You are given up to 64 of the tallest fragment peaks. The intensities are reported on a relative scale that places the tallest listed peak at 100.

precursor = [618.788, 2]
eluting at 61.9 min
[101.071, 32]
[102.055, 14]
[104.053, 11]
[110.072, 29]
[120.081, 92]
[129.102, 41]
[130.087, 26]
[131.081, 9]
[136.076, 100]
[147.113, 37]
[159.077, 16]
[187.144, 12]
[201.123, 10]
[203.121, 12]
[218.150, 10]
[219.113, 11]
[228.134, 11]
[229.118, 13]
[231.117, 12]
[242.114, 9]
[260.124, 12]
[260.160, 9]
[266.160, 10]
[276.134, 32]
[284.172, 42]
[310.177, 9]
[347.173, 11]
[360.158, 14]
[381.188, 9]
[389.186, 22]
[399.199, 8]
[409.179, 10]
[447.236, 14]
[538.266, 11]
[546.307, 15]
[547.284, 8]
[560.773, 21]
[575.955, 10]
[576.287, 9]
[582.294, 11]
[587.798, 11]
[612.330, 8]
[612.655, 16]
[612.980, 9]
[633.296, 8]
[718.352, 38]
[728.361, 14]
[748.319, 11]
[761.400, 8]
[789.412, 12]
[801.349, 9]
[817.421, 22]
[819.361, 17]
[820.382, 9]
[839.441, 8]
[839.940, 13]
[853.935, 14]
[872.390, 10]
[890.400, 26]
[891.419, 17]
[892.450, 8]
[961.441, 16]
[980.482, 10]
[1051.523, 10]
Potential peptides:
1) GAFAAADSFDHK (99%)
Mods: none
Elemental formula: C55H77N15O18
Calculated monoisotopic mass: 1235.5571 Da
Share of listed intensity explained: 42%
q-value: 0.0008
Protein: Parvalbumin alpha (Pvalb, P32848)
Protein positions: 17-28
Taxon: Mus musculus
Measured neutral mass: 1235.561 Da
Residues whose order the peaks leave open: G1-F3, S8-F9
Peak labels:
[101.071, 32] <a2>
[102.055, 14] <unknown>
[104.053, 11] <unknown>
[110.072, 29] <H immonium>
[120.081, 92] <F immonium>
[129.102, 41] <y1-H2O>
[130.087, 26] <y1-NH3>
[131.081, 9] <unknown>
[136.076, 100] <unknown>
[147.113, 37] <y1>
[159.077, 16] <unknown>
[187.144, 12] <unknown>
[201.123, 10] <unknown>
[203.121, 12] <unknown>
[218.150, 10] <unknown>
[219.113, 11] <unknown>
[228.134, 11] <unknown>
[229.118, 13] <unknown>
[231.117, 12] <unknown>
[242.114, 9] <unknown>
[260.124, 12] <unknown>
[260.160, 9] <unknown>
[266.160, 10] <y2-H2O>
[276.134, 32] <b3>
[284.172, 42] <y2>
[310.177, 9] <unknown>
[347.173, 11] <b4>
[360.158, 14] <unknown>
[381.188, 9] <y3-H2O>
[389.186, 22] <unknown>
[399.199, 8] <y3>
[409.179, 10] <unknown>
[447.236, 14] <unknown>
[538.266, 11] <unknown>
[546.307, 15] <unknown>
[547.284, 8] <unknown>
[560.773, 21] <unknown>
[575.955, 10] <unknown>
[576.287, 9] <unknown>
[582.294, 11] <unknown>
[587.798, 11] <unknown>
[612.330, 8] <unknown>
[612.655, 16] <unknown>
[612.980, 9] <unknown>
[633.296, 8] <y5>
[718.352, 38] <unknown>
[728.361, 14] <unknown>
[748.319, 11] <y6>
[761.400, 8] <unknown>
[789.412, 12] <unknown>
[801.349, 9] <y7-H2O>
[817.421, 22] <unknown>
[819.361, 17] <y7>
[820.382, 9] <unknown>
[839.441, 8] <unknown>
[839.940, 13] <unknown>
[853.935, 14] <unknown>
[872.390, 10] <y8-H2O>
[890.400, 26] <y8>
[891.419, 17] <unknown>
[892.450, 8] <unknown>
[961.441, 16] <y9>
[980.482, 10] <unknown>
[1051.523, 10] <unknown>

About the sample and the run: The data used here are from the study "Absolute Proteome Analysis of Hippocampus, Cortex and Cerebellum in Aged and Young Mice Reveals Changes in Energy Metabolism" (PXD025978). The sample material stems from Mus musculus. Experimental condition: strain: C57BL/10J; extract: SDS lysate, MED FASP LysC and trypsin digest. The peptides result from digestion with trypsin. Fragment spectra were generated by HCD and measured on Q Exactive HF.